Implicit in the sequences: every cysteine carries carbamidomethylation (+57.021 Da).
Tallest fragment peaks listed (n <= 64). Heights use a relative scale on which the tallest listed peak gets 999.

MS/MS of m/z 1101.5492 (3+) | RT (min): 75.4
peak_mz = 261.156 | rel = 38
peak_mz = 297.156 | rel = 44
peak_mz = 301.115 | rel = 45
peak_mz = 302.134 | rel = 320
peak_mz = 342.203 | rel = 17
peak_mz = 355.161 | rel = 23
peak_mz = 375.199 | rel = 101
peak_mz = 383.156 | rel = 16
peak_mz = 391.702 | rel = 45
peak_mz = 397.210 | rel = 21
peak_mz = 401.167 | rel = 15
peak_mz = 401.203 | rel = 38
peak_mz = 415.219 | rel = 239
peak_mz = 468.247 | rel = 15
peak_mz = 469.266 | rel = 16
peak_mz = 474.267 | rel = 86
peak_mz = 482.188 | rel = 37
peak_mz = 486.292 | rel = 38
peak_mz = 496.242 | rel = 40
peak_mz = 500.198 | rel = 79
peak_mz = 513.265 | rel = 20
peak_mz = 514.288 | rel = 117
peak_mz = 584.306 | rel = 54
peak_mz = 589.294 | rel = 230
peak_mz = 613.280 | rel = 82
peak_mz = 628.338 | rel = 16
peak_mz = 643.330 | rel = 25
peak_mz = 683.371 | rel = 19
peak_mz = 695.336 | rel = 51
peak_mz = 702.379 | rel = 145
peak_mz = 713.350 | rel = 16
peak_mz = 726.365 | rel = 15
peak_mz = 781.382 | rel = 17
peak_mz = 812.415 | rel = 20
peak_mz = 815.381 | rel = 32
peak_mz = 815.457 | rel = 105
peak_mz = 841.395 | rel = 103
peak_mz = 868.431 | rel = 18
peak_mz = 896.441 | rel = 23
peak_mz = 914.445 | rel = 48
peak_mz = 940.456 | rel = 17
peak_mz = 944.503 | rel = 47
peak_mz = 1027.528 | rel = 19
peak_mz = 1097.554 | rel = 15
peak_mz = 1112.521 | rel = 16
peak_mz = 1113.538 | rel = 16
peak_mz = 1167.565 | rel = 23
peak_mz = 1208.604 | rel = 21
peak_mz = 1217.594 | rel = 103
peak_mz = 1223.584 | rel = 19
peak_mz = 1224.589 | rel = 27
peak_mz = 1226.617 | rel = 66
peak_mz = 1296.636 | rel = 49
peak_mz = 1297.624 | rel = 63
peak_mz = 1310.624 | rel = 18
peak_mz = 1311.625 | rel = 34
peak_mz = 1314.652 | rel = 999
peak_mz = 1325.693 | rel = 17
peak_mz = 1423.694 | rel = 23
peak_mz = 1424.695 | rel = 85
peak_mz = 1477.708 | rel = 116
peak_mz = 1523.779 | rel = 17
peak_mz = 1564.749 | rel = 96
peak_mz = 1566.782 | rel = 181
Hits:
* SDVLVEN[Deamidated]GVIQAVGENLSYPDGTEIIDVNNK	strong
Formula: C142H228N36O54
Precursor mass error: +1.7 ppm
Bonds covered: 21 of 30
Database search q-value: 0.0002
Source protein: dihydropyrimidinase (A0A3Q0KI64)
Position in protein: 27-57
Observed mass: 3301.626 Da
Residues the ladder does not order: S1-V3, N7-G8, Q11-A12, G14-E15, N16-L17, D21-T23, N30-K31
Marked peaks: y12 = 1314.652, b3 = 302.134, b4 = 415.219, y5 = 589.294, y6 = 702.379, b5 = 514.288, y13 = 1477.708, y7 = 815.457, y11 = 1217.594, y3 = 375.199, y14 = 1564.749, y4 = 474.267, internal-PDGTEI = 613.280, internal-PDGTE = 500.198, b12 = 1226.617, y12-NH3 = 1297.624, y12-H2O = 1296.636, b9 = 914.445, y8 = 944.503, internal-GEN = 301.115, a5 = 486.292, internal-GTEI = 401.203, y2 = 261.156, b8 = 815.381, b6 = 643.330, y16²⁺ = 896.441, b4-H2O = 397.210, b12-H2O = 1208.604, b10 = 1027.528, internal-LVE = 342.203, b13 = 1325.693, internal-VEN[Deamidated]G = 401.167

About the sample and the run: The sample derives from Schistosoma mansoni. Experimental condition: material: esophageal fragment; time: adult, 45 days after mouse infection. Cleavage enzyme: trypsin.